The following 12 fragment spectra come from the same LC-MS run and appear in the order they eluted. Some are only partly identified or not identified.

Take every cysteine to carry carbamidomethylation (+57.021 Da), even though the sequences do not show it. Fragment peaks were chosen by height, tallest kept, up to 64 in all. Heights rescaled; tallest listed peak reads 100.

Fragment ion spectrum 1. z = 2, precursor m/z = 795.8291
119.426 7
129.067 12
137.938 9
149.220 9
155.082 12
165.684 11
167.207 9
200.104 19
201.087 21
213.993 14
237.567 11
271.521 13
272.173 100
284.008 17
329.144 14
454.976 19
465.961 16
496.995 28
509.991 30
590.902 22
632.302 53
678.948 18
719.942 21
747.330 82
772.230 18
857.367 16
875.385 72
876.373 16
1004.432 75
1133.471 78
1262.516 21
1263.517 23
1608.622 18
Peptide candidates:
* GAAEEEQ[Deamidated]QDSGSEPR | 65%
* GAAEEEQQ[Deamidated]DSGSEPR | 35%
Matched peaks, assuming the first: 272.17 = y2, 747.33 = y7, 1133.47 = y10, 1004.43 = y9, 875.39 = y8, 632.30 = y6, 1263.52 = y11+i, 1262.52 = y11, 201.09 = AE internal, 200.10 = b3, 329.14 = b4, 129.07 = b2

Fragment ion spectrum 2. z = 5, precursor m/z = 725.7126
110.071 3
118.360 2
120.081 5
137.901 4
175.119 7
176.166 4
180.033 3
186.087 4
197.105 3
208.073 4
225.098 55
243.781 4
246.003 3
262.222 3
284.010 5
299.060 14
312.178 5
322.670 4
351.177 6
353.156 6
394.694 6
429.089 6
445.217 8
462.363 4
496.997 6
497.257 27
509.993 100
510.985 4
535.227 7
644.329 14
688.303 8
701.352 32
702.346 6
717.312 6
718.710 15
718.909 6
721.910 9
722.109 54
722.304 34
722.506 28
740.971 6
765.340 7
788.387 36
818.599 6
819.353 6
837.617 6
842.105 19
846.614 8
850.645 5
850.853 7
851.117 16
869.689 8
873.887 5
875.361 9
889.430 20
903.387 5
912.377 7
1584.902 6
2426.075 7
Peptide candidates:
* SHQSSYGQHGSGSSQSSGYGQHGSSSGQTSGFGQHR selected as M+1 | 90%
Monoisotopic mass: 3622.5191 Da
Matched peaks: 225.10 = b2, 722.11 = parent-NH3(5+), 788.39 = y7, 722.30 = parent-NH3(5+)+i, 701.35 = y6, 722.51 = parent-NH3(5+)+2i, 497.26 = y4, 889.43 = y8, 644.33 = y5, 875.36 = b8, 721.91 = parent-H2O(5+), 869.69 = b27(3+), 445.22 = y8(2+), 688.30 = y14-NH3(2+), 175.12 = y1, 535.23 = b10(2+), 765.34 = y15(2+), 912.38 = b28(3+), 394.69 = y7(2+), 353.16 = b3, 351.18 = y6(2+), 312.18 = y2, 120.08 = Imm-F, 322.67 = y5(2+), 186.09 = GQ internal, 197.11 = a2, 110.07 = Imm-H

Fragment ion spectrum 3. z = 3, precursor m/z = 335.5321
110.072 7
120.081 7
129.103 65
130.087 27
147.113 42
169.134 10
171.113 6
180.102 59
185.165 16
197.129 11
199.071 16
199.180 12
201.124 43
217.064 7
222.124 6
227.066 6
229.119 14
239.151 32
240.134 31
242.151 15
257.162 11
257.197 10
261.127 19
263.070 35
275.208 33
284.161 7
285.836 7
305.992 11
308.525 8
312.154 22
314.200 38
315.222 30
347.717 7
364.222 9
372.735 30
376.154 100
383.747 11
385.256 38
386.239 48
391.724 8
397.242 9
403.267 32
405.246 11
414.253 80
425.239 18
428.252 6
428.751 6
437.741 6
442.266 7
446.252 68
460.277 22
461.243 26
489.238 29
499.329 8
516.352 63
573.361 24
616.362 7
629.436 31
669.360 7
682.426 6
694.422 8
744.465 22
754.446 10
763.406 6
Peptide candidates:
* LM[Oxidation]DLLQKK | 99%
Monoisotopic mass: 1003.5736 Da
Matched peaks: 376.15 = b3, 414.25 = y7-CH4SO(2+), 446.25 = y7(2+), 129.10 = y1-H2O, 516.35 = y4, 386.24 = y3-NH3, 201.12 = DL-CO internal, 147.11 = y1, 314.20 = parent-CH4SO(3+), 385.26 = y3-H2O, 263.07 = M[Oxidation]D internal, 275.21 = y2, 403.27 = y3, 629.44 = y5, 315.22 = y5(2+), 372.74 = y6(2+), 489.24 = b4, 130.09 = y1-NH3, 461.24 = a4, 312.15 = b3-CH4SO, 744.47 = y6, 261.13 = b2, 425.24 = b4-CH4SO, 242.15 = LQ internal, 229.12 = DL internal, 197.13 = b2-CH4SO, 257.16 = QK internal, 257.20 = y2-H2O, 364.22 = y6-NH3(2+), 499.33 = y4-NH3, 437.74 = y7-NH3(2+)

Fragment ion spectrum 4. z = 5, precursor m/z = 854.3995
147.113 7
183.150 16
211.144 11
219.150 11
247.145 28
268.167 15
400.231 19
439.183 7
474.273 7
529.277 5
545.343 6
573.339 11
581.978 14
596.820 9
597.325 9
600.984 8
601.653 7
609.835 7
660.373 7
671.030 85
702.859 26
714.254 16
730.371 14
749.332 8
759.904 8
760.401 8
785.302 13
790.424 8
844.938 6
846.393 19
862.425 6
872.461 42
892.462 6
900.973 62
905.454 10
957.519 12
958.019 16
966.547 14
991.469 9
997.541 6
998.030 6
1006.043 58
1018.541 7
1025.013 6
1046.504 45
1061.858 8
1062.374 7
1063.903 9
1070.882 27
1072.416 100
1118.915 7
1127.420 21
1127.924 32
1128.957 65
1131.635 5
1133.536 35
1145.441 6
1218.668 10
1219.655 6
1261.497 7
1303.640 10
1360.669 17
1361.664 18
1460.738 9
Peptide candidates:
* [Acetyl]-GAAEEEQQDSGSEPRGDEDDIPLGPQSNVSLLDQHQHLK | 90%
Monoisotopic mass: 4266.9537 Da
Matched peaks: 671.03 = y18(3+), 900.97 = y16(2+), 1006.04 = y18(2+), 872.46 = y15(2+), 1127.42 = b11-NH3, 958.02 = y17(2+)+i, 268.17 = PLG internal, 581.98 = y15(3+), 957.52 = y17(2+), 905.45 = y7, 1218.67 = y10, 1063.90 = b20-H2O(2+), 600.98 = y16(3+), 760.40 = y13(2+)+i, 790.42 = y6, 759.90 = y13(2+), 147.11 = y1, 1018.54 = y8, 609.84 = y10(2+), 892.46 = y16-NH3(2+), 1131.64 = y9

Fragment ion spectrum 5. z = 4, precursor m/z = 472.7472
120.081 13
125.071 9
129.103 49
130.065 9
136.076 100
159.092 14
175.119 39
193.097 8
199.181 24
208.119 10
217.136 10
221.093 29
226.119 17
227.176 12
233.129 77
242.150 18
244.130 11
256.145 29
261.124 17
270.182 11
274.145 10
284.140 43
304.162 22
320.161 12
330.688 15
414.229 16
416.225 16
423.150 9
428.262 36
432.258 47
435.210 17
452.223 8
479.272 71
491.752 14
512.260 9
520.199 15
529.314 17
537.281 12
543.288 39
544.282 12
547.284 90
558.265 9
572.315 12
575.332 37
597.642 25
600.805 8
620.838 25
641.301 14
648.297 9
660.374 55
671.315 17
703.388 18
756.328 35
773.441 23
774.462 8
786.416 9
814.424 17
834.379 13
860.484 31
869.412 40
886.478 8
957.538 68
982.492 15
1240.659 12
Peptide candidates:
* PYGSDKPWPSLLDKER | 99%
Monoisotopic mass: 1886.9527 Da
Matched peaks: 136.08 = Imm-Y, 547.28 = y4, 233.13 = a2, 479.27 = y8(2+), 957.54 = y8, 660.37 = y5, 432.26 = y3, 284.14 = PW internal, 543.29 = y14(3+), 175.12 = y1, 860.48 = y7, 221.09 = YG internal, 256.15 = PW-CO internal, 597.64 = y15(3+), 620.84 = y10(2+), 199.18 = LL-CO internal, 304.16 = y2, 814.42 = y14(2+), 261.12 = b2, 414.23 = y10(3+), 520.20 = b5, 330.69 = y5(2+), 159.09 = Imm-W, 227.18 = LL internal, 572.32 = y9(2+), 1240.66 = y10, 244.13 = DK internal, 208.12 = y3-NH3(2+), 274.15 = y4(2+), 648.30 = b6, 423.15 = YGSD internal, 558.27 = b10(2+), 193.10 = YG-CO internal

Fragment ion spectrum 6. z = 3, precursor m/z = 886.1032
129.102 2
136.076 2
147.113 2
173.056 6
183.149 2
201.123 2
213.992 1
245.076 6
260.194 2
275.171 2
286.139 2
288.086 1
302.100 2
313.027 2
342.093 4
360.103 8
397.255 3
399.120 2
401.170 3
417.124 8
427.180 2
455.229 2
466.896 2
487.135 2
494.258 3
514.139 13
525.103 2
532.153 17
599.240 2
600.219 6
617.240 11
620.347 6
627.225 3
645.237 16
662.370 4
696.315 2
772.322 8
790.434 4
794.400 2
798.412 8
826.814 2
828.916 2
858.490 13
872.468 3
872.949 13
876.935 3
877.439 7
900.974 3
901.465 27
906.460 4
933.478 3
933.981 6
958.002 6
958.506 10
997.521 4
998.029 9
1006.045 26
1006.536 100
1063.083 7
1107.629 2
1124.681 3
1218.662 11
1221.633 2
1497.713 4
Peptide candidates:
* GDEDDIPLGPQSN[Deamidated]VSLLDQHQHLK | 55%
* GDEDDIPLGPQ[Deamidated]SNVSLLDQHQHLK | 40%
Matched peaks, assuming the first: 1006.54 = y18(2+), 901.47 = y16(2+), 532.15 = b5, 645.24 = b6, 872.95 = y15(2+), 514.14 = b5-H2O, 1218.66 = y10, 617.24 = a6, 958.51 = y17(2+)+i, 998.03 = y18-NH3(2+), 360.10 = DED internal, 417.12 = b4, 1063.08 = y19(2+), 958.00 = y17(2+), 245.08 = DE internal, 173.06 = b2, 342.09 = DED-H2O internal, 790.43 = y6, 997.52 = y18-H2O(2+), 662.37 = y5, 397.26 = y3, 627.23 = b6-H2O, 147.11 = y1, 201.12 = SL internal, 260.19 = y2, 399.12 = b4-H2O, 129.10 = y1-H2O, 302.10 = b3

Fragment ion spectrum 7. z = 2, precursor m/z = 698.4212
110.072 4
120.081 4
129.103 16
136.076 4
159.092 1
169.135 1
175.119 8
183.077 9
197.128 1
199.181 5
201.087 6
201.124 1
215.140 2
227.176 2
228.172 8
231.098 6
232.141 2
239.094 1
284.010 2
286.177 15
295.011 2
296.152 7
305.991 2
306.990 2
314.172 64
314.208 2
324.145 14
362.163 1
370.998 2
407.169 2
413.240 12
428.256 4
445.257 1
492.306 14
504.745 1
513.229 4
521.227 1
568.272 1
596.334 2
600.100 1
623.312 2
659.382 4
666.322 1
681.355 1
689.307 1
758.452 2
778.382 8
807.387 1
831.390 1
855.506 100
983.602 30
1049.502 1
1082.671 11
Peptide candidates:
* [Acetyl]-SALVKPVTINVGR | 99%
Monoisotopic mass: 1394.8245 Da
Matched peaks: 855.51 = y8, 314.17 = b3, 983.60 = y9, 286.18 = a3, 492.31 = y9(2+), 413.24 = b4, 1082.67 = y10, 183.08 = b2-H2O, 175.12 = y1, 228.17 = VK internal, 201.09 = b2, 659.38 = y6, 428.26 = y8(2+), 232.14 = y2, 314.21 = VTI internal, 758.45 = y7, 215.14 = TI internal, 445.26 = y4, 197.13 = PV internal, 201.12 = VT internal, 169.14 = PV-CO internal

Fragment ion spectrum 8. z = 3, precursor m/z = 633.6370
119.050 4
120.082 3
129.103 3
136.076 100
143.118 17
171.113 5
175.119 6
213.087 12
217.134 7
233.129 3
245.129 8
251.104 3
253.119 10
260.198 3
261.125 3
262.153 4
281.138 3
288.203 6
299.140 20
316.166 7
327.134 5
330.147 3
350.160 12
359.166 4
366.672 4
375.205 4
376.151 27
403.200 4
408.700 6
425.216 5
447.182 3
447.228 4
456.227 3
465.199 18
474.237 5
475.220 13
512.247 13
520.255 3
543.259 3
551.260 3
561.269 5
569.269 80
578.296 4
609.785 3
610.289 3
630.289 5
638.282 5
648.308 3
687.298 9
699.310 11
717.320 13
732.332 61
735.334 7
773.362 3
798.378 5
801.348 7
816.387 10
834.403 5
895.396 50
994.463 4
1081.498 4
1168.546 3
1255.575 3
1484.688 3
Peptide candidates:
* GIPFASASSSVYYGSYSR | 99%
Monoisotopic mass: 1897.8846 Da
Matched peaks: 136.08 = Imm-Y, 569.27 = y5, 732.33 = y6, 895.40 = y7, 299.14 = YY-CO internal, 143.12 = a2, 512.25 = y4, 245.13 = y2-NH3, 316.17 = PFA internal, 175.12 = y1, 171.11 = b2, 327.13 = YY internal, 561.27 = PFASAS internal, 425.22 = y3, 474.24 = PFASA internal, 262.15 = y2, 1081.50 = y9, 994.46 = y8, 403.20 = PFAS internal, 366.67 = y6(2+), 251.10 = SY internal, 1255.58 = y11, 120.08 = Imm-F, 1484.69 = y14, 551.26 = y5-H2O, 1168.55 = y10

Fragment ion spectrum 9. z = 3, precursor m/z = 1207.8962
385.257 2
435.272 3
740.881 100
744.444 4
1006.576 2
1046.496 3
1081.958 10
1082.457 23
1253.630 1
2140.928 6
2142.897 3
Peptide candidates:
* KRARTDEVPAGGSRSEAEDEDDEDYVPYVPLR | 60%
* another sequence or form | 40%
Matched peaks: 2140.93 = y18, 744.44 = y6, 1006.58 = y8, 385.26 = y3

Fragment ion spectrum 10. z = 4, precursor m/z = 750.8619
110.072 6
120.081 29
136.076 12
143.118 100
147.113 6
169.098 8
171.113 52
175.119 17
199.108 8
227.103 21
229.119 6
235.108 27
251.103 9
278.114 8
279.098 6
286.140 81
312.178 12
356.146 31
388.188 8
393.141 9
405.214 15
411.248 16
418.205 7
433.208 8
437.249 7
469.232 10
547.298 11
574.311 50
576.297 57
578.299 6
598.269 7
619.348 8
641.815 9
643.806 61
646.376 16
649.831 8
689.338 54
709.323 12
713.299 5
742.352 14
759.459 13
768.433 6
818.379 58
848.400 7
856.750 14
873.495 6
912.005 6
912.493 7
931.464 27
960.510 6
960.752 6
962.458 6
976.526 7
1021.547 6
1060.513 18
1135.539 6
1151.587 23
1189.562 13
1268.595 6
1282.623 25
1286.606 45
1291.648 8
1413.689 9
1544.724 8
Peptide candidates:
* GLDFPAIQHVINYDMPEEIEN[Deamidated]YVHR | 99%
Monoisotopic mass: 2999.4124 Da
Matched peaks: 143.12 = a2, 286.14 = b3, 643.81 = y10(2+), 818.38 = y6, 689.34 = y5, 171.11 = b2, 574.31 = y4, 1286.61 = y10, 356.15 = PEE internal, 120.08 = Imm-F, 931.46 = y7, 227.10 = PE internal, 1060.51 = y8, 175.12 = y1, 411.25 = y3, 405.21 = a4, 856.75 = y21(3+), 1189.56 = y9, 312.18 = y2, 709.32 = y11(2+), 136.08 = Imm-Y, 547.30 = PAIQH internal, 469.23 = PEEI internal, 393.14 = NYD internal, 251.10 = YD-CO internal, 199.11 = PE-CO internal, 433.21 = b4, 169.10 = PA internal, 278.11 = NY internal, 598.27 = PEEIE internal, 1268.60 = y10-H2O, 110.07 = Imm-H, 279.10 = YD internal, 229.12 = LD internal, 713.30 = PEEIEN[Deamidated] internal

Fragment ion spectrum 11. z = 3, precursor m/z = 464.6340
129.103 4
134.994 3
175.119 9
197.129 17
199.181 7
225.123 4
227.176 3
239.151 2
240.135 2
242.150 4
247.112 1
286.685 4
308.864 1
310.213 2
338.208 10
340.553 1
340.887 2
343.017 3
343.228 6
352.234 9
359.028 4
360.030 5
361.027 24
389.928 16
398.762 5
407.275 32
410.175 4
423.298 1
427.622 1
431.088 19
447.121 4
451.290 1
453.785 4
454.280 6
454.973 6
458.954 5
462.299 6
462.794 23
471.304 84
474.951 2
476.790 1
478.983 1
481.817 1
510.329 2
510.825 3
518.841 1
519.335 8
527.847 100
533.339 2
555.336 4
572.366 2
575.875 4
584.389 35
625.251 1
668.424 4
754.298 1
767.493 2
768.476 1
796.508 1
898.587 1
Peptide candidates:
* [Gln->pyro-Glu]-QLLLQKLLQRR | 99%
Monoisotopic mass: 1390.8773 Da
Matched peaks: 527.85 = y8(2+), 471.30 = y7(2+), 584.39 = y9(2+), 407.28 = y6(2+), 462.79 = y7-NH3(2+), 197.13 = a2, 389.93 = y9(3+), 338.21 = b3, 352.23 = y8(3+), 175.12 = y1, 519.34 = y8-NH3(2+), 199.18 = LL-CO internal, 343.23 = y5(2+), 458.95 = parent-NH3(3+), 398.76 = y6-NH3(2+), 555.34 = y4-NH3, 286.69 = y4(2+), 575.88 = y9-NH3(2+), 225.12 = b2, 242.15 = LQ internal, 668.42 = y5-NH3, 227.18 = LL internal, 310.21 = a3, 572.37 = y4, 451.29 = b4, 427.62 = y10(3+), 423.30 = a4

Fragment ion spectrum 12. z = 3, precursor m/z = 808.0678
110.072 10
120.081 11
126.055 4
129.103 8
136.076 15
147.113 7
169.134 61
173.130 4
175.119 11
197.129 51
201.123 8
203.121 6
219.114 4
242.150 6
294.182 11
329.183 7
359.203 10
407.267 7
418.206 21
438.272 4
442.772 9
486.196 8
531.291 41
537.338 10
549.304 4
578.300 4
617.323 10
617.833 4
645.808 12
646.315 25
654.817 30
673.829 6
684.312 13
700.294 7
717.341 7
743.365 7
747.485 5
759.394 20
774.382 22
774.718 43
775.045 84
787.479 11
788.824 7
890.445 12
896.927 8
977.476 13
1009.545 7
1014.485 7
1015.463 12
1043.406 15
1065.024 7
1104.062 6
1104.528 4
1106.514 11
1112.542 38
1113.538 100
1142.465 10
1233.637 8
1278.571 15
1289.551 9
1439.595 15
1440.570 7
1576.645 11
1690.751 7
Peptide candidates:
* VPPVLQ[Deamidated]VLHCGDESMLDIGGER | 95%
Monoisotopic mass: 2421.1668 Da
Matched peaks: 1113.54 = y20(2+), 775.05 = y21(3+), 169.13 = a2, 197.13 = b2, 531.29 = y5, 646.32 = y6, 418.21 = y4, 759.39 = y7, 1278.57 = y12, 977.48 = y9, 1015.46 = y18(2+), 890.45 = y8, 1106.51 = y10, 175.12 = y1, 294.18 = b3, 110.07 = Imm-H, 1065.02 = y19(2+), 407.27 = PPVL internal, 1104.53 = y20-H2O(2+)

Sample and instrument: This sample is of Homo sapiens origin. Proteins were cut into peptides with trypsin. MS/MS fragmentation: HCD.